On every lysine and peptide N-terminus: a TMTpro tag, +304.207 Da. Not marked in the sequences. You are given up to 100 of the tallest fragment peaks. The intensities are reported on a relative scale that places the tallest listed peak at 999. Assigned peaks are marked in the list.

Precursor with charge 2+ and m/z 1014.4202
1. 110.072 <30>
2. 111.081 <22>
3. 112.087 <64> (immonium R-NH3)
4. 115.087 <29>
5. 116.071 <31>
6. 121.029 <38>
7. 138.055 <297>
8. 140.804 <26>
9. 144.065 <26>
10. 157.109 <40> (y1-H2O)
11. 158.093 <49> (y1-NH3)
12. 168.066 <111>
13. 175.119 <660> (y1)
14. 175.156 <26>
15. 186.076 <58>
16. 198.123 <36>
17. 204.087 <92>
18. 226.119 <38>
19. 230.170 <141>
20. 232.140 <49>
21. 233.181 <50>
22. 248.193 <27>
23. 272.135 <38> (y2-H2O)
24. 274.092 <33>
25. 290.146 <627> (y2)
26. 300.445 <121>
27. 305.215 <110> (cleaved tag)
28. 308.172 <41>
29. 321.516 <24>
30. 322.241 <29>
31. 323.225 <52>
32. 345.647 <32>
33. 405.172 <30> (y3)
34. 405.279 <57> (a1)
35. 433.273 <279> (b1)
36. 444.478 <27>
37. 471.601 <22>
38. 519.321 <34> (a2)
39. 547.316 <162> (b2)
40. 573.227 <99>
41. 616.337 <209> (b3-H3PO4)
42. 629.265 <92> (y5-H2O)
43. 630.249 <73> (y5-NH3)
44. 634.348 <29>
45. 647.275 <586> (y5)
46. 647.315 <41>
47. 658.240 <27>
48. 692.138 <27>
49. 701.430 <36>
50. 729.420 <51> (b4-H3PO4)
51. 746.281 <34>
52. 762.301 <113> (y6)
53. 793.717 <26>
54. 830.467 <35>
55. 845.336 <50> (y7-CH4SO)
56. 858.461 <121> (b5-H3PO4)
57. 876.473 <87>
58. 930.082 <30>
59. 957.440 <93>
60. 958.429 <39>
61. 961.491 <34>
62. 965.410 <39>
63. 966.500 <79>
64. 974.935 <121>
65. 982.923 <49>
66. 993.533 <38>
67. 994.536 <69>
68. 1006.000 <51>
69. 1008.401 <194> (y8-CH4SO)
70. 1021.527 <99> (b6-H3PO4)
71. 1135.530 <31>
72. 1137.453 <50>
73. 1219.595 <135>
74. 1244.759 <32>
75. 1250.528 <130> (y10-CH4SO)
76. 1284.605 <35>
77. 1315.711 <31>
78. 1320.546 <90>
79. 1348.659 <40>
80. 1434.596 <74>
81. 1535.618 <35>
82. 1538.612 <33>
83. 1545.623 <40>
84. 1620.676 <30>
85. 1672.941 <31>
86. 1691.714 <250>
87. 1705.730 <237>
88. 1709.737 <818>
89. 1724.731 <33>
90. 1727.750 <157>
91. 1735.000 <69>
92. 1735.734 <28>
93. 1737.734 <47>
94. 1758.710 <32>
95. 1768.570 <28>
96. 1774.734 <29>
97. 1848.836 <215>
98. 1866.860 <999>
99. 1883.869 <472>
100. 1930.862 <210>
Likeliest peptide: QNS[+79.9663]LEYM[+15.9949]DQNDDR (confidence 0.75); or QNSLEY[+79.9663]M[+15.9949]DQNDDR (confidence 0.20)
These differ only in where the modification sits.
Source protein: Hepatic and glial cell adhesion molecule (HEPACAM, Q14CZ8) | Neutral mass: 2026.826 Da

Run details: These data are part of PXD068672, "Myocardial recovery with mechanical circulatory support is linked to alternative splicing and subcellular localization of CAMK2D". Source species: Homo sapiens. Experimental condition: material: left ventricular myocardium. Proteins were cut into peptides with trypsin. MS used: Q Exactive HF-X. Multiply charged fragments may be listed at their singly charged m/z, since the data were charge-deconvoluted.